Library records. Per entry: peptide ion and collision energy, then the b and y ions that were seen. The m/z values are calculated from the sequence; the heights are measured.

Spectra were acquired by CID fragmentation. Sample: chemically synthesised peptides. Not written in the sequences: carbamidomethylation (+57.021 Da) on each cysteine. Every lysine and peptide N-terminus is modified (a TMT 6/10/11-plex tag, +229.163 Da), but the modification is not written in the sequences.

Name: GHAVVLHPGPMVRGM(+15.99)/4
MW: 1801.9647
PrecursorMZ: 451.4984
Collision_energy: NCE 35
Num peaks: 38
166.05 1 y1
212.63 4 b2++
223.07 2 y2
248.15 7 b3++
297.68 8 b4++
315.19 4 b7+++
333.16 2 y9+++
347.22 22 b5++
347.54 7 b8+++
353.67 27 y6++
366.55 28 b9+++
379.18 2 y3
382.18 2 y7++
398.90 7 b10+++
403.76 6 b6++
403.88 4 y11+++
424.25 14 b2
430.71 100 y8++
436.90 6 y12+++
442.58 7 b11+++
472.29 66 b7++
478.24 4 y4
495.29 6 b3
499.24 2 y9++
506.27 1 y14+++
546.65 2 b14+++
549.32 14 b9++
555.78 3 y10++
594.36 5 b4
605.32 25 y11++
609.28 3 y5
654.85 12 y12++
690.37 4 y13++
693.42 6 b5
706.34 13 y6
763.36 5 y7
806.51 24 b6
860.41 5 y8

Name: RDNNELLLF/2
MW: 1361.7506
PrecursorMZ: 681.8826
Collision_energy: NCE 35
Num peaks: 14
279.17 3 y2
365.20 2 b4++
386.27 1 b1
429.72 19 b5++
486.26 35 b6++
501.30 5 b2
542.80 100 b7++
599.34 64 b8++
615.34 1 b3
729.38 1 b4
858.43 4 b5
971.51 9 b6
1084.59 15 b7
1197.68 1 b8

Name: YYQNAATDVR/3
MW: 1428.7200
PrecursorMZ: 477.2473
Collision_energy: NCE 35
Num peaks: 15
175.12 11 y1
195.11 1 y3++
274.19 69 y2
373.69 5 y7++
389.21 13 y3
393.23 3 b1
437.72 16 y8++
490.26 35 y4
519.25 1 y9++
556.30 46 b2
561.30 100 y5
632.34 24 y6
684.36 9 b3
746.38 18 y7
798.40 2 b4

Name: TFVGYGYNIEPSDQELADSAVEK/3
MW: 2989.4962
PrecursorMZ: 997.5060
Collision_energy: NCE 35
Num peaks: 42
331.22 3 b1
376.28 30 y1
474.76 3 y7++
478.29 3 b2
505.32 43 y2
531.31 1 y8++
577.35 10 b3
595.83 3 y9++
604.39 47 y3
634.38 7 b4
659.86 4 y10++
675.42 21 y4
717.37 11 y11++
760.89 3 y12++
762.46 20 y5
797.44 16 b5
809.41 93 y13++
854.46 11 b6
873.93 17 y14++
877.48 34 y6
930.48 14 y15++
948.52 31 y7
987.50 3 y16++
1017.52 21 b7
1061.60 9 y8
1069.03 3 y17++
1097.54 7 y18++
1131.57 14 b8
1179.07 3 y19++
1190.65 6 y9
1207.58 6 y20++
1244.65 67 b9
1257.12 1 y21++
1318.71 3 y10
1330.65 1 y22++
1373.69 100 b10
1433.73 3 y11
1470.75 1 b11
1557.78 1 b12
1617.82 9 y13
1746.86 3 y14
1929.91 1 b15

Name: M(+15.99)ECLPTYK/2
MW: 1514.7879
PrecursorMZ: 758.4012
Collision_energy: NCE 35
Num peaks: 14
376.28 18 y1
377.21 8 b1
506.25 11 b2
539.34 12 y2
640.39 6 y3
666.28 12 b3
737.44 100 y4
779.36 32 b4
850.52 14 y5
876.42 1 b5
977.46 5 b6
1010.55 26 y6
1139.60 20 y7
1140.53 13 b7

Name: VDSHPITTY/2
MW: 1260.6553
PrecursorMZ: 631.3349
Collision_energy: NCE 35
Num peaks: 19
283.13 2 y2
329.24 1 b1
334.68 13 b4++
366.19 2 y6++
383.21 12 b5++
384.18 7 y3
439.75 66 b6++
444.27 33 b2
467.22 3 y8++
490.27 44 b7++
497.26 2 y4
531.30 40 b3
540.80 29 b8++
594.31 53 y5
668.36 100 b4
765.41 2 b5
818.40 13 y7
878.49 29 b6
979.54 1 b7

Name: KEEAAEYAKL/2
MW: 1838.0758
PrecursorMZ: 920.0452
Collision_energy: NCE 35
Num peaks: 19
489.36 13 y2
558.82 3 b6++
560.40 12 y3
587.43 18 b1
640.35 3 b7++
675.87 3 b8++
716.47 19 b2
723.46 28 y4
845.51 28 b3
852.50 9 y5
854.50 100 b9++
923.54 3 y6
987.59 11 b5
994.58 22 y7
1116.63 30 b6
1123.62 16 y8
1252.66 20 y9
1279.69 14 b7
1350.73 14 b8

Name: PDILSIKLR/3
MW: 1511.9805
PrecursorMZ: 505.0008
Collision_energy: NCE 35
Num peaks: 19
175.12 11 y1
288.20 2 y2
323.23 1 y3++
379.78 2 y4++
423.29 5 y5++
442.25 75 b2
479.83 8 y6++
536.38 100 y7++
555.33 19 b3
593.89 6 y8++
613.40 61 b7++
645.46 4 y3
668.42 8 b4
669.94 45 b8++
755.45 7 b5
758.54 2 y4
845.58 5 y5
868.53 1 b6
958.66 2 y6

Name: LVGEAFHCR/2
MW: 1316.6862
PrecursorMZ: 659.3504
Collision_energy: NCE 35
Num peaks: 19
335.15 3 y2
343.25 22 b1
345.66 11 y5++
442.32 14 b2
472.21 5 y3
488.23 2 y8++
492.28 8 b7++
499.34 5 b3
572.29 12 b8++
619.28 10 y4
628.39 100 b4
690.31 23 y5
699.42 10 b5
819.36 5 y6
846.49 20 b6
876.38 25 y7
975.45 31 y8
983.55 7 b7
1143.58 7 b8

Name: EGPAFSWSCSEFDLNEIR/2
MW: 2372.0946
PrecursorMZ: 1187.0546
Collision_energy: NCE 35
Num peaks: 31
359.21 9 b1
416.23 9 b2
417.25 3 y3
513.29 6 b3
531.29 6 y4
584.32 24 b4
644.37 100 y5
731.39 32 b5
759.40 12 y6
818.42 25 b6
906.47 26 y7
979.44 2 y16++
1004.50 21 b7
1007.95 2 y17++
1035.51 7 y8
1091.54 15 b8
1122.54 17 y9
1251.57 9 b9
1282.57 17 y10
1338.60 6 b10
1369.61 39 y11
1467.64 24 b11
1555.68 24 y12
1614.71 10 b12
1642.72 41 y13
1729.74 73 b13
1789.79 15 y14
1842.82 6 b14
1860.82 3 y15
1956.86 4 b15
1957.87 14 y16

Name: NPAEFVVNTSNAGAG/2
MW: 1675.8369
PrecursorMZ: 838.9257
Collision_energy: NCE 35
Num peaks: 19
344.21 10 b1
441.27 2 b2
476.21 6 y6
512.30 6 b3
577.26 12 y7
641.35 25 b4
691.30 38 y8
788.41 29 b5
790.37 46 y9
887.48 69 b6
889.44 10 y10
986.55 100 b7
1036.51 12 y11
1100.59 25 b8
1165.55 2 y12
1201.64 23 b9
1288.67 8 b10
1333.64 4 y14
1402.72 6 b11

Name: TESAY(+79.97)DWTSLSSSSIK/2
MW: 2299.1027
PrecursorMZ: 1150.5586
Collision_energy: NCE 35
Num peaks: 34
331.22 6 b1
376.28 35 y1
460.26 15 b2
489.36 6 y2
519.31 2 y8++
547.29 6 b3
576.39 10 y3
618.33 13 b4
662.87 2 y10++
663.42 20 y4
750.46 19 y5
837.49 52 y6
841.90 6 y12++
861.36 15 b5
877.42 7 y13++
920.93 6 y14++
950.57 30 y7
976.39 100 b6
985.45 25 y15++
1037.60 45 y8
1138.65 16 y9
1162.47 13 b7
1263.51 3 b8
1324.73 99 y10
1350.55 7 b9
1439.76 15 y11
1463.63 8 b10
1550.66 9 b11
1682.79 11 y12
1724.73 2 b13
1753.82 1 y13
1811.76 3 b14
1840.86 10 y14
1924.84 6 b15